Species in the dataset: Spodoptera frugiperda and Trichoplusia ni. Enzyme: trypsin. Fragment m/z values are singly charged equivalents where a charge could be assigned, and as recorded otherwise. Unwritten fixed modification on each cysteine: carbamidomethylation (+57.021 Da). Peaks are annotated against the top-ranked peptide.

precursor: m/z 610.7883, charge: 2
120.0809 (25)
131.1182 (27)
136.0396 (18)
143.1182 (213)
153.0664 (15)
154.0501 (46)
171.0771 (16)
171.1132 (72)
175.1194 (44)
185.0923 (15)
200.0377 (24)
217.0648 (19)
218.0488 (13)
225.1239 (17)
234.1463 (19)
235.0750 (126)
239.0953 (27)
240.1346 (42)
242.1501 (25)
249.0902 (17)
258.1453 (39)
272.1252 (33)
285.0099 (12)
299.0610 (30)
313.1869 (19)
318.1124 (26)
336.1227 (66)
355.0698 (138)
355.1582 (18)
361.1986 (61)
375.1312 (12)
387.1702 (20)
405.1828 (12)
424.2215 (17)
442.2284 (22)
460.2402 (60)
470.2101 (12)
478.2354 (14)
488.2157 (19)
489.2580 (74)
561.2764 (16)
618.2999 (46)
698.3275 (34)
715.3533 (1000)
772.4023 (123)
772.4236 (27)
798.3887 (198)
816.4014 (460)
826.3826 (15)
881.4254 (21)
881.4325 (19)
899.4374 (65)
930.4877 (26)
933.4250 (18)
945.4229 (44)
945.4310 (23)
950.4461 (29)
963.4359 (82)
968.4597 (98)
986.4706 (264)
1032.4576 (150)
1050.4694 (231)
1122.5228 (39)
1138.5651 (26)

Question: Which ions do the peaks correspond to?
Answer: 715.3533 y5+; 816.4014 y6+; 986.4706 y8-CH4SO+; 1050.4694 y8+; 143.1182 a2+; 798.3887 y6-H2O+; 1032.4576 y8-H2O+; 235.0750 int(SM(ox)); 963.4359 y7+; 489.2580 y3+; 171.1132 b2+; 336.1227 int(SM(ox)T); 899.4374 y7-CH4SO+; 361.1986 y2+; 618.2999 y4+; 945.4229 y7-H2O+; 175.1194 y1+; 240.1346 b3-H2O+; 258.1453 b3+; 698.3275 y5-NH3+; 318.1124 int(SM(ox)T-H2O); 442.2284 b5-CH4SO+; 387.1702 b4-H2O+; 488.2157 b5-H2O+; 217.0648 int(SM(ox)-H2O); 249.0902 int(M(ox)T); 405.1828 b4+

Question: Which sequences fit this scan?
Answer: {"GISM(ox)TPEQWR": "99%"}